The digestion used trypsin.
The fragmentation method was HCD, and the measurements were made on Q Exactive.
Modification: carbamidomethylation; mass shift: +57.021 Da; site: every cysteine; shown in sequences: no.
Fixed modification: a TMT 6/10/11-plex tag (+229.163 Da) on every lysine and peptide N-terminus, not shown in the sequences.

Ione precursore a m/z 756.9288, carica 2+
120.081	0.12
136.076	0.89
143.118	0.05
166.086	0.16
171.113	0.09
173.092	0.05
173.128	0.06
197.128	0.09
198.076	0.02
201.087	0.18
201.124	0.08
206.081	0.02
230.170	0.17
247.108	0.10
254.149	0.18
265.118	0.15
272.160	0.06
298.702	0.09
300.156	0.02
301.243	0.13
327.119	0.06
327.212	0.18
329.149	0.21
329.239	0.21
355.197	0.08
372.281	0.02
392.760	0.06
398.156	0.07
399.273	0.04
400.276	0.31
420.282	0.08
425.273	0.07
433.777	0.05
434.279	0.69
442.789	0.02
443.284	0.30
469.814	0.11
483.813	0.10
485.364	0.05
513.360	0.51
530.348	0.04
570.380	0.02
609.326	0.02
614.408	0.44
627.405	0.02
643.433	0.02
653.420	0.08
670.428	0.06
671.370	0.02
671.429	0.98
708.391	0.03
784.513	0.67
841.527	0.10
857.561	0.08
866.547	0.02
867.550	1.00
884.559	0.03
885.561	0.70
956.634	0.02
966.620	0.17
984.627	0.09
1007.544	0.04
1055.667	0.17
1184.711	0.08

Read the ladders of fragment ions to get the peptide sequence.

Precursor record: m/z 756.9288 | charge 2+ | neutral mass 1511.843 Da.

From a start of one proton (1.007), the b ions read from the N-terminal end:
b1 329.239: +328.232 = V with the terminal +229.16
b2 400.276: +71.037 = A
b3 513.360: +113.084 = L/I
b4 614.408: +101.048 = T
b5 671.429: +57.021 = G
b6 784.513: +113.084 = L/I
b7 885.561: +101.048 = T
b8 984.627: +99.066 = V
b9 1055.667: +71.040 = A
b10 1184.711: +129.044 = E
What remains between the final b ion and the whole peptide (MH+, less water)? 310.13 = possibly F + Y (order not shown)

The steps fix VALTGLTVAE[gap 310.13], where a mass stands for residues that they leave open. Leu and Ile weigh the same, so both are written L.

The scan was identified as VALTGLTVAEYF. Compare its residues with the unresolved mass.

YF accounts for the 310.13 gap (calc. 310.132).
The whole peptide comes to 1511.844 Da, against 1511.843 measured.

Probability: 99%
Fragment ions: imm(F) 120.081 | imm(Y) 136.076 | internal GL-CO 143.118 | y1 166.086 | internal GL 171.113 | internal AE-CO 173.092 | internal TV-CO 173.128 | internal AE 201.087 | internal TV 201.124 | tag ion 230.170 | internal LTG-H2O 254.149 | internal LTG 272.160 | internal VAE 300.156 | a1 301.243 | y2 329.149 | b1 329.239 | a2 372.281 | b2 400.276 | a3 485.364 | b3 513.360 | b4 614.408 | a5 643.433 | b5-H2O 653.420 | b5 671.429 | b6 784.513 | a7 857.561 | b7-H2O 867.550 | b7 885.561 | a8 956.634 | b8-H2O 966.620 | b8 984.627 | b9 1055.667 | b10 1184.711